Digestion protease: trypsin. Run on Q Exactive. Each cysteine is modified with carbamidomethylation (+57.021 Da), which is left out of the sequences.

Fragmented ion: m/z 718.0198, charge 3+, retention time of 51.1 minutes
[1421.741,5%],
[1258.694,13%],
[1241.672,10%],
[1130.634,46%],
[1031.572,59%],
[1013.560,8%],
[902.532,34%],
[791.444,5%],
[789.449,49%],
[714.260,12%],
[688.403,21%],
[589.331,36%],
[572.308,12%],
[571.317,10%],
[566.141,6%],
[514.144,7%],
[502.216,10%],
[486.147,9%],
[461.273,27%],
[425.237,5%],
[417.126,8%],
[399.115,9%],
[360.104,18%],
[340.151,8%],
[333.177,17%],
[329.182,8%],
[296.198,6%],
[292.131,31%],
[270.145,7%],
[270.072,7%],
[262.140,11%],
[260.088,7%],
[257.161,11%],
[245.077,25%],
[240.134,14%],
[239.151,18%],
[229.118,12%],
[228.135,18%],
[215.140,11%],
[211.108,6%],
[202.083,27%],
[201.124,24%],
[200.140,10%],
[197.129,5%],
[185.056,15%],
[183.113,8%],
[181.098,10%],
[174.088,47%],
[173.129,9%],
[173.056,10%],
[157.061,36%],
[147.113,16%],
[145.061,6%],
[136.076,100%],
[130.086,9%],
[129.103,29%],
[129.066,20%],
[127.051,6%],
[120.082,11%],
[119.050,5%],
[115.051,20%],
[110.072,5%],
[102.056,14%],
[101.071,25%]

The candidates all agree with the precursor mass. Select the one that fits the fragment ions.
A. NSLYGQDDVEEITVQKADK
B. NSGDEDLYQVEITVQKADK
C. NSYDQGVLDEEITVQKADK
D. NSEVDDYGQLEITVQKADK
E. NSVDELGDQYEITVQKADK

Pick B, NSGDEDLYQVEITVQKADK.

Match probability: 99%
Fragment ions:
101.071: imm(Q)
102.056: imm(E)
127.051: int SG-H2O
129.103: y1-H2O+
130.086: y1-NH3+
136.076: imm(Y)
145.061: int SG
147.113: y1+
173.056: int GD
173.129: int TV-CO
174.088: a2+
183.113: int TV-H2O
185.056: b2-NH3+
197.129: int IT-H2O
200.140: int KA
201.124: int TV
202.083: b2+
215.140: int IT
228.135: int QV
229.118: int DL
245.077: int DE
257.161: int QK
260.088: int SGD
262.140: y2+
292.131: int YQ
329.182: int TVQ
333.177: y3+
360.104: int DED
417.126: int GDED
461.273: y4+
486.147: b5-NH3+
571.317: y5-H2O+
572.308: y5-NH3+
589.331: y5+
688.403: y6+
714.260: b7-NH3+
789.449: y7+
902.532: y8+
1013.560: y9-H2O+
1031.572: y9+
1130.634: y10+
1241.672: y11-NH3+
1258.694: y11+